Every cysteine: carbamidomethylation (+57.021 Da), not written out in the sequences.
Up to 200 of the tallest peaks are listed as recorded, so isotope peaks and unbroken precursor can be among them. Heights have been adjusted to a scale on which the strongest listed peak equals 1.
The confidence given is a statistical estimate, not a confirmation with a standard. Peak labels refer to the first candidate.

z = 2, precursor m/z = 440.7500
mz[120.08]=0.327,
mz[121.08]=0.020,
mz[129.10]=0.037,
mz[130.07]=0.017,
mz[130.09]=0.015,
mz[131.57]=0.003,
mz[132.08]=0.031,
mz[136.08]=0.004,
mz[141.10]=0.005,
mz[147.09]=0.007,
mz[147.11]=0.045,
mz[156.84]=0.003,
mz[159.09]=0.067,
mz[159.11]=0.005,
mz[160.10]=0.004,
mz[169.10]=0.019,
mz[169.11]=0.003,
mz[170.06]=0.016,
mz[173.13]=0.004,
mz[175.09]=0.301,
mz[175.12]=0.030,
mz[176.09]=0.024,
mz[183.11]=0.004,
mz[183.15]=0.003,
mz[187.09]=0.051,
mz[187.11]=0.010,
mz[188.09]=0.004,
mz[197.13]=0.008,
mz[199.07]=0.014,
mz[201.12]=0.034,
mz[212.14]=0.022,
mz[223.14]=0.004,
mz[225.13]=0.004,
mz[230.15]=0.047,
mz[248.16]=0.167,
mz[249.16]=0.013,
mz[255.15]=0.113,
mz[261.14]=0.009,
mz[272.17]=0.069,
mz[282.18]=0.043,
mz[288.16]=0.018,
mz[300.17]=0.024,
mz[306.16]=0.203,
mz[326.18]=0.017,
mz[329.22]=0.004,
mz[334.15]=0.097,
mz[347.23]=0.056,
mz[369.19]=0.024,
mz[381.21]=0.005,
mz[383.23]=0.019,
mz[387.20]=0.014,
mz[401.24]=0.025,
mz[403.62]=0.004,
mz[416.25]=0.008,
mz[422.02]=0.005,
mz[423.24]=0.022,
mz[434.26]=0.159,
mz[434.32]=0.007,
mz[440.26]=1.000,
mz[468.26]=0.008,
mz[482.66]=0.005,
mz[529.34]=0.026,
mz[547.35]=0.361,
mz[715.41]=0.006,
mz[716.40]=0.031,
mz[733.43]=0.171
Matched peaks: 120.08 immonium F, 121.08 immonium F iso1, 129.10 y1-H2O, 130.09 y1-NH3, 147.11 y1, 159.09 immonium W, 159.11 internal SV-CO, 160.10 immonium W iso1, 169.10 internal SV-H2O, 173.13 internal LS-CO, 183.11 internal LS-H2O, 187.11 internal SV, 201.12 internal LS, 230.15 y2-H2O, 248.16 y2, 249.16 y2 iso1, 288.16 internal SVT, 300.17 internal WL, 306.16 a2, 329.22 y3-H2O, 334.15 b2, 347.23 y3, 369.19 internal WLS-H2O, 387.20 internal WLS, 401.24 internal LSVT, 416.25 y4-H2O, 434.26 y4, 529.34 y5-H2O, 547.35 y5, 715.41 y6-H2O, 716.40 y6-NH3, 733.43 y6
Sequence: FWLSVTK
ID confidence: very strong
Modified residues: none | Molecular formula: C44H65N9O10 | Mass error: +0.0 ppm | Share of listed intensity explained: 52%

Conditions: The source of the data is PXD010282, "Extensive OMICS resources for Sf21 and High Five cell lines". Species in the dataset: Spodoptera frugiperda and Trichoplusia ni. Experimental condition: strain: High Five; material: cells; extract: tryptic peptides, high pH reversed-phase prefractionated; method: MaxQuant Andromeda peak list, HCD FTMS. Digestion enzyme: trypsin. These are deconvoluted peaks, so an ion of higher charge, the precursor included, can appear at its 1+ m/z.